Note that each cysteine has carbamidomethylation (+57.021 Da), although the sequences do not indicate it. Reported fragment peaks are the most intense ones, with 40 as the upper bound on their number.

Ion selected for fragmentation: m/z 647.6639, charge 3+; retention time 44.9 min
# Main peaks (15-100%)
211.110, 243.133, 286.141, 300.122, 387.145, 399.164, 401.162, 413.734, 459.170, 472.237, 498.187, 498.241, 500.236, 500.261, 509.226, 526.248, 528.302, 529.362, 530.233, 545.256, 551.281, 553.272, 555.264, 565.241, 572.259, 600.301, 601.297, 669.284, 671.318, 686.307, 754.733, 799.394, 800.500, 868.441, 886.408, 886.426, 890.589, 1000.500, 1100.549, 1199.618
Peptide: GIDDVEIVTLSIMGGEHR
Certainty: 99%
Monoisotopic mass: 1939.9673 Da | Share of listed intensity explained: 45% | Bonds covered: 11 of 17 | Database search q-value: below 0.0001 | Protein: Glutathione S-transferase (CCNA_02170, A0A0H3CBC9) | Precursor neutral mass: 1939.970 Da | Residues the ladder does not order: G1-D3, E6-I7, G15-R18
Annotated peaks: 1100.55 y10, 459.17 DDVE internal, 555.26 y5, 799.39 y7, 1199.62 y11, 401.16 b4, 286.14 b3, 886.43 y8, 686.31 y6, 498.24 y4, 500.26 y9++, 472.24 a5, 500.24 b5, 669.28 y6-NH3

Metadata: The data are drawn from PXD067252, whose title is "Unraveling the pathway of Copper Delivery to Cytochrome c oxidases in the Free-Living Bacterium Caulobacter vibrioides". The material is from Caulobacter vibrioides NA1000. Sample conditions: strain: NA1000; material: whole cells. Protease used: trypsin. Instrument | timsTOF Pro.